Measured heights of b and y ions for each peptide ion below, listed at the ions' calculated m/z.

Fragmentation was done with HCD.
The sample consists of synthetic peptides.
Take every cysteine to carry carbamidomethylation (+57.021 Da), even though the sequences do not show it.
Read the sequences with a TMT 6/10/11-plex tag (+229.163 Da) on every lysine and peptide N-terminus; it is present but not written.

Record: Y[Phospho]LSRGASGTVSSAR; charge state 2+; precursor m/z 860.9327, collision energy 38
175.119|1000 <y1>
246.156|170 <y2>
333.188|120 <y3>
420.220|260 <y4>
473.200|330 <b1>
519.289|110 <y5>
568.294|90 <y12++>
586.284|110 <b2>
624.836|260 <y13++>
677.358|160 <y7>
764.390|160 <y8>
773.877|170 <b13++>
829.417|280 <b4>
835.427|110 <y9>
892.448|560 <y10>
957.476|90 <b6>

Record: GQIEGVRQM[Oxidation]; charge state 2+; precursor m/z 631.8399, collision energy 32
166.053|170 <y1>
287.192|140 <b1>
294.112|90 <y2>
415.250|270 <b2>
450.213|40 <y3>
485.288|1000 <b7++>
528.334|290 <b3>
549.317|600 <b8++>
606.303|370 <y5>
657.377|770 <b4>
714.398|420 <b5>
735.345|120 <y6>
813.467|540 <b6>
848.429|110 <y7>
976.488|60 <y8>